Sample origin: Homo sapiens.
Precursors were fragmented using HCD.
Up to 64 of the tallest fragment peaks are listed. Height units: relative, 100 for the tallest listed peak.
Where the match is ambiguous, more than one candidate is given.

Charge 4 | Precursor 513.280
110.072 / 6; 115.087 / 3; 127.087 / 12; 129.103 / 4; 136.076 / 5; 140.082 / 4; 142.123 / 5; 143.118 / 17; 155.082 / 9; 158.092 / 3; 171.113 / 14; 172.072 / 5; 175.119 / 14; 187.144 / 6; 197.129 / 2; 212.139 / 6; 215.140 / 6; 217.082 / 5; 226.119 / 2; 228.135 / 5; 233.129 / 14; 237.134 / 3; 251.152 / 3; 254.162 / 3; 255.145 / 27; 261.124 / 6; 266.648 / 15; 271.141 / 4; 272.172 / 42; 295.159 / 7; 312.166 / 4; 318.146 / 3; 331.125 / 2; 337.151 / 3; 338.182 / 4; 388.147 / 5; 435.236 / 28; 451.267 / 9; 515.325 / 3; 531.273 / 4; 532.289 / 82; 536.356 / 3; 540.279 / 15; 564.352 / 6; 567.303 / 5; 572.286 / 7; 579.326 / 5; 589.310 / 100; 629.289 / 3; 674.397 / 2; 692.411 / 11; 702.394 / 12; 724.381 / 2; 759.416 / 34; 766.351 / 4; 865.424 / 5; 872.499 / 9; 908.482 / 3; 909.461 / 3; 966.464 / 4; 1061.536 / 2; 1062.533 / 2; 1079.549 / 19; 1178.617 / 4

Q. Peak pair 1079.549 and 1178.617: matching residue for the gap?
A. The match is valine (V): gap 99.068, residue mass 99.068.

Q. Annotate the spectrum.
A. 175.119 is y1 | 272.172 is y2 | 435.236 is y3 | 532.289 is y4 | 266.648 is y4²⁺ | 589.310 is y5 | 295.159 is y5²⁺ | 702.394 is y6 | 759.416 is y7 | 872.499 is y8 | 215.140 is b2 | 451.267 is b4 | 564.352 is b5 | 692.411 is b6 | 908.482 is b8 | 1079.549 is b10 | 540.279 is b10²⁺ | 1178.617 is b11 | 158.092 is y1-NH3 | 254.162 is y2-H2O | 255.145 is y2-NH3 | 572.286 is y5-NH3 | 197.129 is b2-H2O | 674.397 is b6-H2O | 1061.536 is b10-H2O | 531.273 is b10-H2O²⁺ | 187.144 is a2 | 536.356 is a5 | 127.087 is int(GP-CO) | 143.118 is int(LG-CO) | 155.082 is int(GP) | 171.113 is int(LG) | 172.072 is int(NG) | 217.082 is int(SE) | 228.135 is int(GLG) | 233.129 is int(PY-CO) | 237.134 is int(VH) | 251.152 is int(HL) | 261.124 is int(PY) | 271.141 is int(NGV) | 318.146 is int(GPY) | 331.125 is int(SEN) | 338.182 is int(TVH) | 388.147 is int(SENG) | 110.072 is immonium H | 136.076 is immonium Y | 1062.533 is b10-H2O 13C

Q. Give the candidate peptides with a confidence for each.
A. ITVHLQSENGVLGLGPYPR (very likely)

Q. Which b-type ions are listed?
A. b2, b4, b5, b6, b8, b10 and b11.

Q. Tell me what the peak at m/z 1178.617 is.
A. The signal at m/z 1178.617 is annotated b11: the first 11 residues (ITVHLQSENGV), charge 1+.